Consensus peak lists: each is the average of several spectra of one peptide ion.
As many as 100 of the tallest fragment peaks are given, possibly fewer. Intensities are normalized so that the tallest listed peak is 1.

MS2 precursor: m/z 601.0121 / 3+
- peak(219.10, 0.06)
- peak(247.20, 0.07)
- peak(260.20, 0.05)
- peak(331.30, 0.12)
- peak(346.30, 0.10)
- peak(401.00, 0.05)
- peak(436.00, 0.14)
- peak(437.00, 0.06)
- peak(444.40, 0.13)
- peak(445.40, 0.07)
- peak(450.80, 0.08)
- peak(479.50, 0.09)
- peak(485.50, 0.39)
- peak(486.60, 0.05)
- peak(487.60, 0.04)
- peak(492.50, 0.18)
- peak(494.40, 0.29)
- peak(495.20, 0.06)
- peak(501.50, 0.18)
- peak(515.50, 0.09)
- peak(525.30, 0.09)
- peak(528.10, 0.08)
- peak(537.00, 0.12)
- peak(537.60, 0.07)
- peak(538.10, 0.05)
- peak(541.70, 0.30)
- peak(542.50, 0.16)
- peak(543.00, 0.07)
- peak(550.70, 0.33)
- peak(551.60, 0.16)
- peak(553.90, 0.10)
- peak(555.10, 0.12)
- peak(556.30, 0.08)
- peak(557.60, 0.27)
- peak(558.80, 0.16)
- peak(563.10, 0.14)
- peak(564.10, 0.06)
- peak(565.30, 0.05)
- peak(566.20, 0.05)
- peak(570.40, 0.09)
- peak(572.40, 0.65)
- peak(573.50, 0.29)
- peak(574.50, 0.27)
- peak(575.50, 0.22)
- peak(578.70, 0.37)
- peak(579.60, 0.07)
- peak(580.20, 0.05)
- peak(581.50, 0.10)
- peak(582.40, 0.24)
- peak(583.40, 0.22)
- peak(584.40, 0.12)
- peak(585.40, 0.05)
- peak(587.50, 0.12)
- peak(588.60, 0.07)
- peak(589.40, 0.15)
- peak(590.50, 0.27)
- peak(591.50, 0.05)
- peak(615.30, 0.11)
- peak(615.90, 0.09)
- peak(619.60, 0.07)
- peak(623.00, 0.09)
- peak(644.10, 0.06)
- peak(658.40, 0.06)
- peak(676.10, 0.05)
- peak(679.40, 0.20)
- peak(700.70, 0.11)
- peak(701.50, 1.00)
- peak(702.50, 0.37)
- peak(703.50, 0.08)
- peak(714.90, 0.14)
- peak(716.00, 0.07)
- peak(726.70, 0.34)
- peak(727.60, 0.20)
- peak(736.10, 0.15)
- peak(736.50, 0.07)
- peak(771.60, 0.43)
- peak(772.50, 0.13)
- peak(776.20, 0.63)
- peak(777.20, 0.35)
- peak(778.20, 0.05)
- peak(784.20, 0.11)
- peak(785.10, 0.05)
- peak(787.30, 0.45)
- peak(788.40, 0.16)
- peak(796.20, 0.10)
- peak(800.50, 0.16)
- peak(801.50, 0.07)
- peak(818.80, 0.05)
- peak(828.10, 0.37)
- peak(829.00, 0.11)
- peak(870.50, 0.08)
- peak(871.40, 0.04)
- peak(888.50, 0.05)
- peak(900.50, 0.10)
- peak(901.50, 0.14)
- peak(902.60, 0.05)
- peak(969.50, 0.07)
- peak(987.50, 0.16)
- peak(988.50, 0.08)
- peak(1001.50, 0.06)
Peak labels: y2 +IK at 260.20 | y3 +A at 331.30 | y4 +I at 444.40 | y5 +A at 515.50 | y6 +G at 572.40 | y7 +E at 701.50 | y8 +V at 800.50 | y9 +T at 901.50 | y16^2+ at 796.20 | b6 at 587.50 | b9 +LAE at 900.50 | b9^2+ at 450.80 | b10 +T at 1001.50 | b10^2+ at 501.50 | b11^2+ +V at 550.70 | b12^2+ +E at 615.30 | b15^2+ +GAI at 736.10 | b17^2+ +AI at 828.10 | b10-18^2+ at 492.50 | b8 or b16^2+ at 771.60 | y6 13C at 573.50 | y7 13C at 702.50 | y8 13C at 801.50 | y9 13C at 902.60
Call: IPPHAALAETVEGAIAIK
Match confidence: 99%
Calculated mass: 1800.0145 Da | Protein: Ribosomal RNA small subunit methyltransferase B (rsmB, P36929) | Location: 93-110 | Species: Escherichia coli | Residues whose order the peaks leave open: I1-P2, P3-A6, L7-E9

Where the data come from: Species sampled: Escherichia coli. Fragmentation used: CID. Low-resolution MS/MS; allow 0.5 m/z on fragment masses.